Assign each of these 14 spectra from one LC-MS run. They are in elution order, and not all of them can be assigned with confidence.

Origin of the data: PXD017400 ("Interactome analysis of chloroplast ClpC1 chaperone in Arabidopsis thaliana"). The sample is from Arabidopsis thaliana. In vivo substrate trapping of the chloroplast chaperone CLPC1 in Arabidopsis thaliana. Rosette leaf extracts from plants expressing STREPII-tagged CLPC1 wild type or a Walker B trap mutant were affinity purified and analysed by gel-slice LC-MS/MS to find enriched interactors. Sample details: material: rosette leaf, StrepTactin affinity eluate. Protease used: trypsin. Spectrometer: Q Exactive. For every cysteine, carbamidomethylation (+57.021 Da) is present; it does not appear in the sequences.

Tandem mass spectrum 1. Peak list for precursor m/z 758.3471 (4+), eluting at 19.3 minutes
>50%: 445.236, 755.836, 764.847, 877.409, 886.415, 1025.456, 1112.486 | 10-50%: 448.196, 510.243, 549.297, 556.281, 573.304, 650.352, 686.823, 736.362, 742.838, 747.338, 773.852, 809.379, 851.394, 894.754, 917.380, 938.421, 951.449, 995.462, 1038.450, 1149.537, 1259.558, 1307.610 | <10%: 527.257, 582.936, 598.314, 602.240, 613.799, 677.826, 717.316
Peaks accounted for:
y4	445.24
y5	573.30
y6	736.36
y7	851.39
y8	938.42
y9	1025.46
y10	1112.49
y11	1259.56
y13++	742.84
b12++	686.82
b14++	773.85
b16++	886.42
b4-NH3	448.20
b12-H2O++	677.83
b14-H2O++	764.85
b16-H2O++	877.41
Suggested sequence: QHAQPGKEHVMESSPQFSSSDYQPSNK, probable

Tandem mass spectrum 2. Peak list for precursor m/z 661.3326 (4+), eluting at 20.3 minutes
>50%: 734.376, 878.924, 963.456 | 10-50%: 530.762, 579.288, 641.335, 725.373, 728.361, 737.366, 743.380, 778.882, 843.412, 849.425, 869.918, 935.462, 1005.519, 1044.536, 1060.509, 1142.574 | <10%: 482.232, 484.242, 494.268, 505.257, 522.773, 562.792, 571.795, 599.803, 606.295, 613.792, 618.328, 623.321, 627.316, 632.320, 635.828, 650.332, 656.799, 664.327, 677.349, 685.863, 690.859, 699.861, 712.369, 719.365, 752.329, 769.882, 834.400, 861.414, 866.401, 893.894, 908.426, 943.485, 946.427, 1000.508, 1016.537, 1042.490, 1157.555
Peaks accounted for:
y4	494.27
y5	623.32
y6	737.37
y7	866.40
y8	963.46
y9	1060.51
y9++	530.76
y10	1157.56
y10++	579.29
b5	482.23
b9	943.49
b10	1044.54
b10++	522.77
b12++	599.80
b13++	650.33
b14++	699.86
b15++	743.38
y5-NH3	606.30
y8-NH3	946.43
y9-H2O	1042.49
y11-H2O++	613.79
b11-NH3++	562.79
b13-H2O++	641.34
b14-H2O++	690.86
b15-H2O++	734.38
a10	1016.54
Suggested sequence: GQQAPRPAHTPGTVSPPPENEATFR, secure

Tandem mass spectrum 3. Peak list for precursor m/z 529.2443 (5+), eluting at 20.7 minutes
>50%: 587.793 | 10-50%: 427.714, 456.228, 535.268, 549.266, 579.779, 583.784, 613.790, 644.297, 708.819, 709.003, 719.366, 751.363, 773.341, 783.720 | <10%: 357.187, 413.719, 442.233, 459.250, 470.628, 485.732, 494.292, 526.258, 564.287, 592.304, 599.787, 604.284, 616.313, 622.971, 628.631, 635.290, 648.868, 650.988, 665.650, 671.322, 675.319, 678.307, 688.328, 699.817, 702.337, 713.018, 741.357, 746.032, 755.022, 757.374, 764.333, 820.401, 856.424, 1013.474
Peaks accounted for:
y3	459.25
y5	719.37
y6	856.42
y7++	485.73
y9++	579.78
y10++	644.30
y11++	708.82
y12++	773.34
b9++	427.71
b10++	456.23
b11++	549.27
b12++	613.79
b13++	678.31
y5-NH3	702.34
y10-H2O++	635.29
y11-H2O++	699.82
y12-H2O++	764.33
Suggested sequence: RRPGGGSGEGWEEESTNHPYHFR, probable

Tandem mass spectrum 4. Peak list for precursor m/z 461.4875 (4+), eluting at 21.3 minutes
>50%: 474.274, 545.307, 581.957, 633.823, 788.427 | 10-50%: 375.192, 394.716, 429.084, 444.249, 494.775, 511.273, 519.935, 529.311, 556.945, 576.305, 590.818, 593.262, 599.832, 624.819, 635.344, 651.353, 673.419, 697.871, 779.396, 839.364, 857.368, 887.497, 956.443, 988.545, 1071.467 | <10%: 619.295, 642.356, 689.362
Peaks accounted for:
y3	375.19
y4	474.27
y5	545.31
y7	788.43
y7++	394.72
y8	887.50
y8++	444.25
y9	988.55
y9++	494.78
y10++	576.31
y11++	633.82
y12++	697.87
y13++	779.40
y13+++	519.94
y15+++	581.96
b8	956.44
b15+++	556.95
y11-H2O++	624.82
y12-NH3++	689.36
Suggested sequence: VGEYKDYTVDKAVEAR, secure

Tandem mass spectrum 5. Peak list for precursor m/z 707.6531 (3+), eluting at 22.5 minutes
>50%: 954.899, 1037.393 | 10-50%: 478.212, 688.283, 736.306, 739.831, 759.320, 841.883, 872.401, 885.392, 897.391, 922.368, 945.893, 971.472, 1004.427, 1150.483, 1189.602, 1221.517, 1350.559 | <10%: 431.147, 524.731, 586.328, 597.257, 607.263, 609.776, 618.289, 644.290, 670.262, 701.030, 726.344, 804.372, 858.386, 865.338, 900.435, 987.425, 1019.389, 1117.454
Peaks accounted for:
y4	478.21
y5	607.26
y6	736.31
y7	865.34
y8	922.37
y9	1037.39
y10	1150.48
y11	1221.52
y12	1350.56
y13++	739.83
y16++	897.39
y17++	954.90
y18++	1004.43
b8	900.44
b9	971.47
y9-H2O	1019.39
y17-H2O++	945.89
Suggested sequence: IVDDAEKEAIDGEEEDESK, secure

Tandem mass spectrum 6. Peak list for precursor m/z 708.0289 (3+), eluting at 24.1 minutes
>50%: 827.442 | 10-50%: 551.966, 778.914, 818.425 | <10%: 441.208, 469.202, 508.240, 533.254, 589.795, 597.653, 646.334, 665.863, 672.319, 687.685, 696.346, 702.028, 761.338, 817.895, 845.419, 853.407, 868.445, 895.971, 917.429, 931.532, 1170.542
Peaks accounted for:
y9	931.53
y12++	665.86
y14++	778.91
y15++	827.44
y16++	895.97
y16+++	597.65
b4	469.20
y15-H2O++	818.43
a4	441.21
p-H2O+++	702.03
Suggested sequence: TTEHPPEQDRPGVIGSVFR, probable

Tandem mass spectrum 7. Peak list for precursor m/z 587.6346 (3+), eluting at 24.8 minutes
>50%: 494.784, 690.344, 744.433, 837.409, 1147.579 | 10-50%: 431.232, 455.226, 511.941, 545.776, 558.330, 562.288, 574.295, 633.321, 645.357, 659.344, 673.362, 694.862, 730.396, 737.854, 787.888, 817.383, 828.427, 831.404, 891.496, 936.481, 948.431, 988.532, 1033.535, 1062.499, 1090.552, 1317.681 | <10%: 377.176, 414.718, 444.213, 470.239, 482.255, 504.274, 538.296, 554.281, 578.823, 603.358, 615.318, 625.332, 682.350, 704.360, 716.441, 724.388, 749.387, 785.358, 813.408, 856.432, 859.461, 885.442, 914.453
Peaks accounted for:
y5	562.29
y6	633.32
y7	690.34
y8	837.41
y9	936.48
y10	1033.54
y11	1090.55
y11++	545.78
y12	1147.58
y12++	574.30
y14	1317.68
y14++	659.34
y15++	694.86
y17++	787.89
y18++	831.40
b5	444.21
y6-H2O	615.32
Suggested sequence: VSDAAGLGGPVFGAGKDDK, secure

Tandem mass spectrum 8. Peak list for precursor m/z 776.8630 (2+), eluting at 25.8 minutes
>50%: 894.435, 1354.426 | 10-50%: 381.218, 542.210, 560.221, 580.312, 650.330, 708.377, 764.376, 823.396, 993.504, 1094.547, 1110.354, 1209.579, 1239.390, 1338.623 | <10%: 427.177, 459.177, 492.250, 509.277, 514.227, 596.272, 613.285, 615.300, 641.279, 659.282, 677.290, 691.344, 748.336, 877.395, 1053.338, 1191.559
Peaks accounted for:
y3	381.22
y4	509.28
y5	580.31
y6	708.38
y7	823.40
y8	894.44
y9	993.50
y10	1094.55
y11	1209.58
y12	1338.62
b4	459.18
b5	560.22
b6	659.28
y4-NH3	492.25
y6-NH3	691.34
y11-H2O	1191.56
b5-H2O	542.21
b6-H2O	641.28
Suggested sequence: DVEDTVADQAQYAK, secure

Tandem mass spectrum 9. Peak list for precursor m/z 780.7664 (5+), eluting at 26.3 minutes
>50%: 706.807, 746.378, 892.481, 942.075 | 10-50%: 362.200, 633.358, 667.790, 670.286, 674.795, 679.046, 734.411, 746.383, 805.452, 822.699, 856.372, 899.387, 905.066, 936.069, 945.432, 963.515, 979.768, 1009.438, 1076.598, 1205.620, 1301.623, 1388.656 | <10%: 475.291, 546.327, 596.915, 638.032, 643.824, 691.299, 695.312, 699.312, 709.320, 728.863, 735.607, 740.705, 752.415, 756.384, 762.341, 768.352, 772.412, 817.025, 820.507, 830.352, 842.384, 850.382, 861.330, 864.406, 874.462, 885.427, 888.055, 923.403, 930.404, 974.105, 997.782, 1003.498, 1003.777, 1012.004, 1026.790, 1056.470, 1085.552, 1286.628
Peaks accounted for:
y3	362.20
y4	475.29
y5	546.33
y6	633.36
y7	734.41
y8	805.45
y9	892.48
y10	963.52
y11	1076.60
b7	861.33
b14++	830.35
b15+++	596.92
b17++	1009.44
b21+++	822.70
b22+++	856.37
b23+++	899.39
b24+++	942.08
b25+++	979.77
y9-H2O	874.46
Suggested sequence: ERDDSEETKDESTHETKPSTYTEQLASATSAITNK, probable

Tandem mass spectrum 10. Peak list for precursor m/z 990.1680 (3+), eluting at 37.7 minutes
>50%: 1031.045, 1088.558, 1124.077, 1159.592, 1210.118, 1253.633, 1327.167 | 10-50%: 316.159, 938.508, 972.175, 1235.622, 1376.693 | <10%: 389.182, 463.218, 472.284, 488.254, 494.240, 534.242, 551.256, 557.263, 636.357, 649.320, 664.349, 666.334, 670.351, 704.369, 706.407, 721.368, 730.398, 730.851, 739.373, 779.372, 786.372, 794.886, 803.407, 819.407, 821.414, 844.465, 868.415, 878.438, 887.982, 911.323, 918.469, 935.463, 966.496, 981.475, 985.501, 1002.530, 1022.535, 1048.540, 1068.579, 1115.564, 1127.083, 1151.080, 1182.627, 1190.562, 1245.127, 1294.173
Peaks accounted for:
y5	706.41
y12++	730.40
y14++	844.47
y15++	887.98
y16++	938.51
y17++	1002.53
y18++	1031.05
y19++	1088.56
y20++	1124.08
y21++	1159.59
y22++	1210.12
y23++	1253.63
y24++	1327.17
y25++	1376.69
b4	463.22
y18-NH3++	1022.54
y20-NH3++	1115.56
y21-NH3++	1151.08
y23-NH3++	1245.13
Suggested sequence: SEVFSTAADGQTSVEINVLQGEREFVR, secure

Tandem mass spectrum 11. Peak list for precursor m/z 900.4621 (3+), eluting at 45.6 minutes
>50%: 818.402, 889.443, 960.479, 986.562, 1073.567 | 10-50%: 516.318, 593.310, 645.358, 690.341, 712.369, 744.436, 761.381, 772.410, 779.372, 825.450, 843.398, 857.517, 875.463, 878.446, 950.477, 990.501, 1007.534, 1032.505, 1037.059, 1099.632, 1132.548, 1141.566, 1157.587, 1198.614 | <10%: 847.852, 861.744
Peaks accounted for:
y6	690.34
y7	761.38
y8	818.40
y9	889.44
y10	960.48
y11	1073.57
b7	712.37
b8	825.45
b11	1157.59
Suggested sequence: DVGQQLALAFNPEGSVLAAGAEDGTLR, probable

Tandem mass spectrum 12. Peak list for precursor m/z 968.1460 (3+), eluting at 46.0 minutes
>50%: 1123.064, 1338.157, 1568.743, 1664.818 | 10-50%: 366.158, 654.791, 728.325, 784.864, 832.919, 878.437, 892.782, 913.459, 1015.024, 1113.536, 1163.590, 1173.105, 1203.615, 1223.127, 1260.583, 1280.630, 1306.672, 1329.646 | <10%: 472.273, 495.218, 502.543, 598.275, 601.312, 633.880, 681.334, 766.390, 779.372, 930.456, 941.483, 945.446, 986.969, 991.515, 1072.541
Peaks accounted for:
y4	495.22
y7	766.39
y8	913.46
y10	1113.54
y11	1260.58
y17++	1015.02
y18++	1072.54
y19++	1123.06
y21++	1223.13
y22++	1280.63
y23++	1338.16
y16-H2O++	941.48
y20-H2O++	1163.59
y23-NH3++	1329.65
b17-NH3++	986.97
Suggested sequence: NLDDTVTDEKLRELFAEFGTITSCK, probable

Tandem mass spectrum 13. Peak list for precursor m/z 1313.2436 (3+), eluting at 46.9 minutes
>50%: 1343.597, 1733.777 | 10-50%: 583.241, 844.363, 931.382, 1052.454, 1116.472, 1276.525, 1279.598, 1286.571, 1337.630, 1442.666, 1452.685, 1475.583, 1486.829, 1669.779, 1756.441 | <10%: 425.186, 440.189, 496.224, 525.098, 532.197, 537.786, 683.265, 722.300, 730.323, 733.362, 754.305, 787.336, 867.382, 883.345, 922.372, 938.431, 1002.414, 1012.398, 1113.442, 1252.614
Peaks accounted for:
y5	583.24
y7	787.34
y8	844.36
y9	931.38
y10	1002.41
y11	1116.47
y13	1286.57
y14	1343.60
y15	1442.67
y18	1733.78
y18++	867.38
b3	425.19
b5	683.27
b6	754.31
b7	883.35
b8	1012.40
b9	1113.44
b10	1276.53
b12	1475.58
y14-CH4SO	1279.60
y18-CH4SO	1669.78
Suggested sequence: NFYEEAEETYQAVSSNQDVGSFVGGINASGGFSSDM[Oxidation]K, secure

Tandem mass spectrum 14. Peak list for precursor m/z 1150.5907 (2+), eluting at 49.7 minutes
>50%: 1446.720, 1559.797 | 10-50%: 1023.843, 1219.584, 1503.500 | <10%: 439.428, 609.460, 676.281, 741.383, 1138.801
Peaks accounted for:
y6	676.28
y11	1219.58
y14	1446.72
y15	1559.80
b7	741.38
Suggested sequence: NPTLSDLIGGIETVTLGDEEAR, uncertain